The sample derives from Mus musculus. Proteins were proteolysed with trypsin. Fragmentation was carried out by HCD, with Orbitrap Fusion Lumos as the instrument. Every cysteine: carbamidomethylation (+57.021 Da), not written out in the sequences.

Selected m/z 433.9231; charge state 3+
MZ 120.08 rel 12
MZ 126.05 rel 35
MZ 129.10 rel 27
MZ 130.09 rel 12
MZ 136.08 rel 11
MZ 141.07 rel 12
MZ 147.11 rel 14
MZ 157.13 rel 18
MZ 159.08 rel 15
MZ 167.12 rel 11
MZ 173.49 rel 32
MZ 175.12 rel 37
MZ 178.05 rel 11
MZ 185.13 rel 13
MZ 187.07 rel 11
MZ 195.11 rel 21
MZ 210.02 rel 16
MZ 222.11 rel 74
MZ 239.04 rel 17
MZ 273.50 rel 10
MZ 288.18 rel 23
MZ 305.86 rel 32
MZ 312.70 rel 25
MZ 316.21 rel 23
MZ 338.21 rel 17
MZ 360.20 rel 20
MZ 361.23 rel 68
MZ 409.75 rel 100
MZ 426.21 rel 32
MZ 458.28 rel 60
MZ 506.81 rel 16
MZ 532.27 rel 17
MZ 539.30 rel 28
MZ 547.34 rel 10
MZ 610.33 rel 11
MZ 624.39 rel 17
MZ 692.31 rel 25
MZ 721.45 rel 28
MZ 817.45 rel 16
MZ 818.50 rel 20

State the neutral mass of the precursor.
Neutral mass: 1298.747 Da; formula: (m/z − 1.00728) × 3.

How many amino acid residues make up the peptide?
Length: 12 residues.

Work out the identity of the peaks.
[(175.12, "y1"), (624.39, "y5"), (312.70, "y5^2"), (721.45, "y6"), (361.23, "y6^2"), (818.50, "y7"), (409.75, "y7^2"), (458.28, "y8^2"), (506.81, "y9^2"), (338.21, "y9^3")]

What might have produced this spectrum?
SSLPPPPPPVRR (confidence 99%)